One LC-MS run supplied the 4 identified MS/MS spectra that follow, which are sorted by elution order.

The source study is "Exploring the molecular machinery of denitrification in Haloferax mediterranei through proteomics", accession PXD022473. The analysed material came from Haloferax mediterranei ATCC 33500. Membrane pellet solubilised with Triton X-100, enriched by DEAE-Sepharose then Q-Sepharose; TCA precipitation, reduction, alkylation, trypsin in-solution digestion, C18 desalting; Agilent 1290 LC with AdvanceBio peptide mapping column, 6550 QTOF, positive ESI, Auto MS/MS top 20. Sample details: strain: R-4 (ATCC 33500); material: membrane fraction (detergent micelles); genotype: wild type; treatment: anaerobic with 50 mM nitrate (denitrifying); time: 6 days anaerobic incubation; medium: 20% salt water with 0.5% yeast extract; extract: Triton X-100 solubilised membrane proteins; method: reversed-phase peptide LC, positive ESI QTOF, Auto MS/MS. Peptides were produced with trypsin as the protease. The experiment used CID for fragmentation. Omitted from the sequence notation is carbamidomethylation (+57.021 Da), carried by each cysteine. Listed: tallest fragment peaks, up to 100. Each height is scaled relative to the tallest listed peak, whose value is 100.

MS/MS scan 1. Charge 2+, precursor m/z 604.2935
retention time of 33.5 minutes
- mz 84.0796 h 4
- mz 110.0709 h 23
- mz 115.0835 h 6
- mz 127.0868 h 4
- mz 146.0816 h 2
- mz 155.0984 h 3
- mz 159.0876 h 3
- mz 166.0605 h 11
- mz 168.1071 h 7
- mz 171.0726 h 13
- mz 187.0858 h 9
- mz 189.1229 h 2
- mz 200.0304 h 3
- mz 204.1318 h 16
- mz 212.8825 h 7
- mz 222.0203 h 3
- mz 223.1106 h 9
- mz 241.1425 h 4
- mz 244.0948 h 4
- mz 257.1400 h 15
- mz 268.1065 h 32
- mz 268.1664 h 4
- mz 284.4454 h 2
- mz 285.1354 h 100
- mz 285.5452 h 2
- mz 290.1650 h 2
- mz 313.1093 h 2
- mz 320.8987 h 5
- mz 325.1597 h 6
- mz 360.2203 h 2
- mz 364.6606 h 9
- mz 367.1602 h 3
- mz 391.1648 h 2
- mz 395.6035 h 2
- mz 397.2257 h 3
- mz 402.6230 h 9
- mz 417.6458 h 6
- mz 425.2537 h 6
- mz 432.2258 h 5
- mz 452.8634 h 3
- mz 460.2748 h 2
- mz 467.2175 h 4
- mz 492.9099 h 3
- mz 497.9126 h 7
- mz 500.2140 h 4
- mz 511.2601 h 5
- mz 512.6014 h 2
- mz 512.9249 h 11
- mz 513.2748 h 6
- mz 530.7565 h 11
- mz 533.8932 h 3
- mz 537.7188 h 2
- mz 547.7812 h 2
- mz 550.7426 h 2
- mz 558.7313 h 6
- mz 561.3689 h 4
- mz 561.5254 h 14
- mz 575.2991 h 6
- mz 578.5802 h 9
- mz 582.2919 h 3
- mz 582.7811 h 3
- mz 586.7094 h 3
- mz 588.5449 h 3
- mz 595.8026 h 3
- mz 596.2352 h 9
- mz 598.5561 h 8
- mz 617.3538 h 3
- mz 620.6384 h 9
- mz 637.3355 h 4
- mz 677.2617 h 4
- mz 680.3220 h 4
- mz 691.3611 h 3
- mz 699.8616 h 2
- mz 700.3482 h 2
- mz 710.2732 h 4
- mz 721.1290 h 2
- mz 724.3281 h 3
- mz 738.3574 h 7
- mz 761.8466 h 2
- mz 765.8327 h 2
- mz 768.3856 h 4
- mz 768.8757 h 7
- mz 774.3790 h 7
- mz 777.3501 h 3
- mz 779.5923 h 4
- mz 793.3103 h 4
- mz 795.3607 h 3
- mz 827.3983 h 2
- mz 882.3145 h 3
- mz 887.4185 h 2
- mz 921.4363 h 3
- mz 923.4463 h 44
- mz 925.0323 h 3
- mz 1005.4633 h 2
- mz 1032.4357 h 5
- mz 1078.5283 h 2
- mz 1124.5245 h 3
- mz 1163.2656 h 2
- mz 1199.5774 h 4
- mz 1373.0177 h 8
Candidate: FHPFGTTTDGK
Reliability: fairly confident, 85%
Could also be: none close
Calculated mass: 1206.5669 Da; Cleavages seen: 3 of 10; Taxon: Haloferax mediterranei; Observed mass: 1206.572 Da
Assignments: 84.0796 is K-NH3 immonium; 110.0709 is H immonium; 204.1318 is y2; 257.1400 is a2; 285.1354 is b2; 530.7565 is y10 2+; 923.4463 is y9

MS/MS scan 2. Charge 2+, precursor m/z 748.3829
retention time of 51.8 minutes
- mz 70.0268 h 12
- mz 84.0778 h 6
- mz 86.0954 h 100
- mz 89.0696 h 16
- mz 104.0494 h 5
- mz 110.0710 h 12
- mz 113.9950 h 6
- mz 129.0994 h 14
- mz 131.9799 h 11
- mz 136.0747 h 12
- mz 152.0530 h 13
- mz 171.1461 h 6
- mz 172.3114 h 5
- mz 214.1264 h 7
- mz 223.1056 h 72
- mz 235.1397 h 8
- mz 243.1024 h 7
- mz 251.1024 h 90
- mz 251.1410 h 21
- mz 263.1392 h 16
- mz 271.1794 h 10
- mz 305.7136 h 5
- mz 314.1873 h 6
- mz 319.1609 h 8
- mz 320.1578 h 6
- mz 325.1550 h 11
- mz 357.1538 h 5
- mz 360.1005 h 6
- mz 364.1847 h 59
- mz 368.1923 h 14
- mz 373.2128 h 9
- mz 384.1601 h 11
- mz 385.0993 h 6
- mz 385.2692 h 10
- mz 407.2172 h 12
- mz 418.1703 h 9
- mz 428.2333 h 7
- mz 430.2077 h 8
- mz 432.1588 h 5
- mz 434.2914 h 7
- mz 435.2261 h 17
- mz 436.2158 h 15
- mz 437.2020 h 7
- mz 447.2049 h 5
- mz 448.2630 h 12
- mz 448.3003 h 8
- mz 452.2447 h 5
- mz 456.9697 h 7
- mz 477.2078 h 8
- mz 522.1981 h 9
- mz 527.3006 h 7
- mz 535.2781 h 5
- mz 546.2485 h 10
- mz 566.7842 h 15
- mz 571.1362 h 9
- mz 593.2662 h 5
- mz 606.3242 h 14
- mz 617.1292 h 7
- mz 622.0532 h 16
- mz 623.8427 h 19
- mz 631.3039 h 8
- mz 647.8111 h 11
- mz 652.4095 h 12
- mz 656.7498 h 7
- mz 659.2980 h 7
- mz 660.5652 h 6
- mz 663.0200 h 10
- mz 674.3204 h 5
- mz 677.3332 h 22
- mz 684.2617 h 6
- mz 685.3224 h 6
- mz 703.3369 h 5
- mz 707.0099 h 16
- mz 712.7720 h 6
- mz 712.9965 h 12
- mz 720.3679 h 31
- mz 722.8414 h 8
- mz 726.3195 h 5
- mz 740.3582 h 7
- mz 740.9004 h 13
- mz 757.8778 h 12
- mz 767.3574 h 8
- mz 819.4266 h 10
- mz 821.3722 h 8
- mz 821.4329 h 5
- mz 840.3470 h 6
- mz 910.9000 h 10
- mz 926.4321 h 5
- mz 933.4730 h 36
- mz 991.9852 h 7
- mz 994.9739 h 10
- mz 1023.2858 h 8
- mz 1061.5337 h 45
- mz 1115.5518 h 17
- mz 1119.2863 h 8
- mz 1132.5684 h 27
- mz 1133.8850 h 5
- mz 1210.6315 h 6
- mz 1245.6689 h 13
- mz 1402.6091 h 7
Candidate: SYIAQNVNGTGPFK
Reliability: confident, 99%
Could also be: none close
Calculated mass: 1494.7467 Da; Cleavages seen: 8 of 13; Taxon: Haloferax mediterranei; Observed mass: 1494.751 Da
Assignments: 86.0954 is L/I immonium; 136.0747 is Y immonium; 223.1056 is a2; 251.1024 is b2; 364.1847 is b3; 435.2261 is b4; 448.2630 is y4; 546.2485 is b5-NH3; 566.7842 is y11 2+; 606.3242 is y6; 677.3332 is b6; 703.3369 is y7-NH3; 720.3679 is y7; 819.4266 is y8; 933.4730 is y9; 1061.5337 is y10; 1115.5518 is y11-NH3; 1132.5684 is y11; 1245.6689 is y12

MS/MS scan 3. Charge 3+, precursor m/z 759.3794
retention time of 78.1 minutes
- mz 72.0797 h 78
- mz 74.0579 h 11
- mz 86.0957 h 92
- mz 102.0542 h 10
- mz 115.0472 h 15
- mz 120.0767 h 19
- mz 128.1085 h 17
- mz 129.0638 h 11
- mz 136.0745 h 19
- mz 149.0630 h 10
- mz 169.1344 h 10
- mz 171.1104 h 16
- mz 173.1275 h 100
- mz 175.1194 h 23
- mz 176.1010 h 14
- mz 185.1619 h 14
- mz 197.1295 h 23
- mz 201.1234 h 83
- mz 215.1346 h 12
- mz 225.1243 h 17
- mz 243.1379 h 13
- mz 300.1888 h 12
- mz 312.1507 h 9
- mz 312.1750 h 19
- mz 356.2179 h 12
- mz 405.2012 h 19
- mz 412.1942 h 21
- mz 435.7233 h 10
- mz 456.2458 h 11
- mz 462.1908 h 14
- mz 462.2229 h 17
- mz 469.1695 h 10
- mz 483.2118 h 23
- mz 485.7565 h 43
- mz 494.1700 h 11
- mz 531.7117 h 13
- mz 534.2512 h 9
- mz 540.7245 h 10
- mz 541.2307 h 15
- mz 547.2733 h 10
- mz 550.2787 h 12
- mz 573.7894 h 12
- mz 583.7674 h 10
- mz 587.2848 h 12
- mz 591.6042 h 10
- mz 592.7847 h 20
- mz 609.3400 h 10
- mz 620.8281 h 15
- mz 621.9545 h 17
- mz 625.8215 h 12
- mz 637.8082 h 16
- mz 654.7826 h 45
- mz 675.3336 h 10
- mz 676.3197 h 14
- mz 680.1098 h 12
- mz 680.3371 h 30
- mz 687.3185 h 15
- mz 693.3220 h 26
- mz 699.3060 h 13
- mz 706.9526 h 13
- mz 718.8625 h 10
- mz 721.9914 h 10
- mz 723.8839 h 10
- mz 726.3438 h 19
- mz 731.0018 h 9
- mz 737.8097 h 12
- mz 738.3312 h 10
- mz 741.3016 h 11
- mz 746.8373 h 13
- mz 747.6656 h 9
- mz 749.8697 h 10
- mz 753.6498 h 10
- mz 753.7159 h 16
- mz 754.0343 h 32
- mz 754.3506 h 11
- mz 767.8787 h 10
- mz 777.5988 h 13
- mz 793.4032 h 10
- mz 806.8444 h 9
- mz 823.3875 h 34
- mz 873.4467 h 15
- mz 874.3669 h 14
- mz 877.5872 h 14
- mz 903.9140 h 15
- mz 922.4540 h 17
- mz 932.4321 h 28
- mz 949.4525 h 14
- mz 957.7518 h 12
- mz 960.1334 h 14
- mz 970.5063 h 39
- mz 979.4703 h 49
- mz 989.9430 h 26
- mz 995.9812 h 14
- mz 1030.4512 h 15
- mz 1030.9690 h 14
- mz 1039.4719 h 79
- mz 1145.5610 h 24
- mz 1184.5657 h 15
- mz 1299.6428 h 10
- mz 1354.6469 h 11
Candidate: GADIVYHAAGATGLGVFEAAEEK
Reliability: fairly confident, 90%
Could also be: none close
Calculated mass: 2275.1121 Da; Cleavages seen: 10 of 22; Taxon: Haloferax mediterranei; Observed mass: 2275.116 Da
Assignments: 72.0797 is V immonium; 86.0957 is L/I immonium; 102.0542 is E immonium; 129.0638 is b2; 136.0745 is Y immonium; 405.2012 is y3; 412.1942 is y7 2+; 456.2458 is b5; 547.2733 is y5; 592.7847 is b13 2+; 625.8215 is y12 2+; 676.3197 is y6; 753.7159 is precursor-NH3 3+; 823.3875 is y7; 922.4540 is y8; 979.4703 is y9; 1184.5657 is b13

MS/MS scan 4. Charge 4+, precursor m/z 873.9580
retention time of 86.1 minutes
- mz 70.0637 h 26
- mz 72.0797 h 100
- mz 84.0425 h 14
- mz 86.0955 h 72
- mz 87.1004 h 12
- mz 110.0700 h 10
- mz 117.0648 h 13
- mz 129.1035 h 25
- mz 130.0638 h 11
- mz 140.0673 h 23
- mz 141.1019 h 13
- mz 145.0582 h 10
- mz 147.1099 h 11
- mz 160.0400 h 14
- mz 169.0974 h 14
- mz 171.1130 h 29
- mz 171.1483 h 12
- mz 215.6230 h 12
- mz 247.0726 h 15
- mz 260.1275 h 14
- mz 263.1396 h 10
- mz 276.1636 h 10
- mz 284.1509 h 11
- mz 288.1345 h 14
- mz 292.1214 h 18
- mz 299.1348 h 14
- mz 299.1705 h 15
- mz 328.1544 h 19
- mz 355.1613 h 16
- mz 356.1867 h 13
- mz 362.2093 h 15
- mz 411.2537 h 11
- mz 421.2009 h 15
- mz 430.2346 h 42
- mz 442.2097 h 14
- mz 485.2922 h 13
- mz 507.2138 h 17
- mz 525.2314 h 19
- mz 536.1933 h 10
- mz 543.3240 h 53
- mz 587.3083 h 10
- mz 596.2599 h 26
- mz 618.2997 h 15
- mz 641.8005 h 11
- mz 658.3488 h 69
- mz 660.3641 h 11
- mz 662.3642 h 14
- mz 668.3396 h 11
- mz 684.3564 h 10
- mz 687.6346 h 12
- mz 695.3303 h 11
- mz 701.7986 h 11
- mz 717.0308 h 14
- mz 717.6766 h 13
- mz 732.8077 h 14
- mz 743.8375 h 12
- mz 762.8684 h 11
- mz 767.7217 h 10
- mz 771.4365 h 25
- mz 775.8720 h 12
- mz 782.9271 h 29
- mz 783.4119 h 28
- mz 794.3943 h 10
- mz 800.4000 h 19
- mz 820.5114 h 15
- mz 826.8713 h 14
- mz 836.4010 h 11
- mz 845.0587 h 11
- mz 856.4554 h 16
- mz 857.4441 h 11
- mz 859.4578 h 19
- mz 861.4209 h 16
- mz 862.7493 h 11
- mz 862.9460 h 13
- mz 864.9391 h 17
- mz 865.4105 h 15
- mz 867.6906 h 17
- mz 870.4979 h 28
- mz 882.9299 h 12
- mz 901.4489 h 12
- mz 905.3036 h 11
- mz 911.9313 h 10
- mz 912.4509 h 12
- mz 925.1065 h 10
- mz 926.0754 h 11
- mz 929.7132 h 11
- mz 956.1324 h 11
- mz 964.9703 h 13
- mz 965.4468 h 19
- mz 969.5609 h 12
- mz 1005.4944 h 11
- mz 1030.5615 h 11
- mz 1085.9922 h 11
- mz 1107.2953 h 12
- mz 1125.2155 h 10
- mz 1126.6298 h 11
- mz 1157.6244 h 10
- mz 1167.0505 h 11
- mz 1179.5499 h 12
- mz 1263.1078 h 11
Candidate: GITSAAANALDRDDGTGTLQPGSPADAVVLDIPSAR
Reliability: fairly confident, 90%
Could also be: none close
Calculated mass: 3491.7492 Da; Cleavages seen: 10 of 35; Taxon: Haloferax mediterranei; Observed mass: 3491.803 Da
Assignments: 70.0637 is P immonium; 72.0797 is V immonium; 86.0955 is L/I immonium; 87.1004 is L/I immonium isotope; 171.1130 is b2; 215.6230 is y4 2+; 299.1705 is internal-NAL; 355.1613 is internal-PADA; 430.2346 is b5; 485.2922 is y9 2+; 525.2314 is internal-PGSPAD; 543.3240 is y5; 658.3488 is y6; 662.3642 is y13 2+; 668.3396 is b8-H2O; 771.4365 is y7; 782.9271 is y16 2+; 870.4979 is y8; 964.9703 is b20 2+; 969.5609 is y9